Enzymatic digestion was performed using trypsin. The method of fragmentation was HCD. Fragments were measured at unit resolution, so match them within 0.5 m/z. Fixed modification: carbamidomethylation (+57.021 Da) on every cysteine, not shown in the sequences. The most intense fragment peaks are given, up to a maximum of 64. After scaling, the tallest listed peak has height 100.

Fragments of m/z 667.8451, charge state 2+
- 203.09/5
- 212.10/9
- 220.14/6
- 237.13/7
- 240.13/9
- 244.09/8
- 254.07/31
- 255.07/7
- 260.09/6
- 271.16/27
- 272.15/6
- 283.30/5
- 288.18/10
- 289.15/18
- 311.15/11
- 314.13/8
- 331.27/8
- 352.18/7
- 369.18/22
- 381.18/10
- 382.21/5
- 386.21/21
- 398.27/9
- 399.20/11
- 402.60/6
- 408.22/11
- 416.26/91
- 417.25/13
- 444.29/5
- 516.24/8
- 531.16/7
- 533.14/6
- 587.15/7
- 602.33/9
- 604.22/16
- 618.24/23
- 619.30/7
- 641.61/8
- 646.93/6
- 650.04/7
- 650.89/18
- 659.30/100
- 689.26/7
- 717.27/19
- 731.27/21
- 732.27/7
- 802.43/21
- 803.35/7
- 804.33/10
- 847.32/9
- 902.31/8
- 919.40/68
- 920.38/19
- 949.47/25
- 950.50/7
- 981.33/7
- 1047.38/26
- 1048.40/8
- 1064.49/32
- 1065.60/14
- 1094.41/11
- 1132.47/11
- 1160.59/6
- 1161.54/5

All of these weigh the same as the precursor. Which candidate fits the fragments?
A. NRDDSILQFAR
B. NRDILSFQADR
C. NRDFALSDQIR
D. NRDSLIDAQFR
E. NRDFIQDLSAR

Answer: C, NRDFALSDQIR. Matches (b and y ions) = 7 for A, 6 for B, 18 for C, 6 for D and 8 for E.

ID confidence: 99%
Identified fragments:
- b2-NH3, 254.07
- b2, 271.16
- y2, 288.18
- b3-NH3, 369.18
- b3, 386.21
- y3-H2O, 398.27
- y3-NH3, 399.20
- y3, 416.26
- y3 isotope, 417.25
- b4-NH3, 516.24
- y4, 531.16
- b4, 533.14
- b5-NH3, 587.15
- b5, 604.22
- y5, 618.24
- y5 isotope, 619.30
- a6, 689.26
- b6, 717.27
- y6, 731.27
- y6 isotope, 732.27
- y7, 802.43
- y7 isotope, 803.35
- b7, 804.33
- b8-NH3, 902.31
- b8, 919.40
- b8 isotope, 920.38
- y8, 949.47
- y8 isotope, 950.50
- b9, 1047.38
- b9 isotope, 1048.40
- y9, 1064.49
- y9 isotope, 1065.60
- b10, 1160.59
- b10 isotope, 1161.54